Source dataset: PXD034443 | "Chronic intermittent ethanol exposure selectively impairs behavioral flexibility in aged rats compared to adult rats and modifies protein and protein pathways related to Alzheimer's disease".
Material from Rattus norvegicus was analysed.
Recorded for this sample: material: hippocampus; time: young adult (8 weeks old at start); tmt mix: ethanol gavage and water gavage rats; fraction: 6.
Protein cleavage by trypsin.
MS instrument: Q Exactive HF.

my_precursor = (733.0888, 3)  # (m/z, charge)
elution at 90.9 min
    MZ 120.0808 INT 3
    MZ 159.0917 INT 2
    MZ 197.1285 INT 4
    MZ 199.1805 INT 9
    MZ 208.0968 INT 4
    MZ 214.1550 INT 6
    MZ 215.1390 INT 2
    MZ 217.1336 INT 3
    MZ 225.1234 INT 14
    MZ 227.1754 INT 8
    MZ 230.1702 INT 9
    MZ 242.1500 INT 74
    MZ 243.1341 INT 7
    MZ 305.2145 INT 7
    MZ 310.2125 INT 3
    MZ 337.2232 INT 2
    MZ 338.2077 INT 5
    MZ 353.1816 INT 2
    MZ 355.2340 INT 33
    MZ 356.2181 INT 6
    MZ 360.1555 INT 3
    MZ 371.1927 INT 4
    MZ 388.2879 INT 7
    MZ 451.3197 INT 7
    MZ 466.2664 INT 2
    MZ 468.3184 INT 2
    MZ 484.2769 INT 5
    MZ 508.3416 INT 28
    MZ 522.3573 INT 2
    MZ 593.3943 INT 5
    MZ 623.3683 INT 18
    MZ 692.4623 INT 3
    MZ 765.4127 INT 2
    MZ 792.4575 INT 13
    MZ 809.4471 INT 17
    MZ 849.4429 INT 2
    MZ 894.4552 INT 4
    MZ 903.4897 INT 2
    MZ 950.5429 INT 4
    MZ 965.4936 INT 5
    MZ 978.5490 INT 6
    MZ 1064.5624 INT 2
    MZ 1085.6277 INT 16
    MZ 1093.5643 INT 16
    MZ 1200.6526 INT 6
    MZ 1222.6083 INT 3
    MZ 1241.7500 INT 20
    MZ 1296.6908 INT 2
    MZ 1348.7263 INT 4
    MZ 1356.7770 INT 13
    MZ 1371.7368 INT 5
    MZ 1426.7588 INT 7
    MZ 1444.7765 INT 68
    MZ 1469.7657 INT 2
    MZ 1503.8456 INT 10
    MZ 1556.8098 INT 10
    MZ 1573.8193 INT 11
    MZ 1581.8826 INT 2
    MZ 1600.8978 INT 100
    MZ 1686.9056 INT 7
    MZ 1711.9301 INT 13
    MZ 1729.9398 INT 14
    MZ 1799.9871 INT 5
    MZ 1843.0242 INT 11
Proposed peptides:
1. LQLLEPFDK[+304.2071]WDGK[+304.2071]	99%
Modified residues: a TMTpro tag on K9 and a TMTpro tag on K13
Calculated mass: 2196.2440 Da
Precursor error: +0.3 ppm
Bonds covered: 11 of 12
Source protein: Aconitate hydratase, mitochondrial (Aco2, Q9ER34)
Taxon: Rattus norvegicus
Precursor neutral mass: 2196.245 Da
Fragment ions: 1600.90 -> y_8; 242.15 -> b_2; 355.23 -> b_3; 508.34 -> y_2; 1241.75 -> y_5; 623.37 -> y_3; 809.45 -> y_4; 1093.56 -> PFDK[+304.2071]WD internal; 1729.94 -> y_9; 225.12 -> b_2-NH3; 1711.93 -> y_9-H2O; 792.46 -> PFDK[+304.2071] internal; 1356.78 -> y_6; 1843.02 -> y_10; 1503.85 -> y_7; 199.18 -> LL-CO internal; 227.18 -> LL internal; 305.21 -> intact tag; 243.13 -> LE internal; 451.32 -> y_1; 214.16 -> a_2; 978.55 -> y_11++; 356.22 -> LLE internal; 484.28 -> QLLE internal; 338.21 -> b_3-NH3; 120.08 -> imm F; 360.16 -> PFD internal; 215.14 -> LE-CO internal; 159.09 -> imm W; 337.22 -> b_3-H2O; 468.32 -> b_4; 849.44 -> DK[+304.2071]WD internal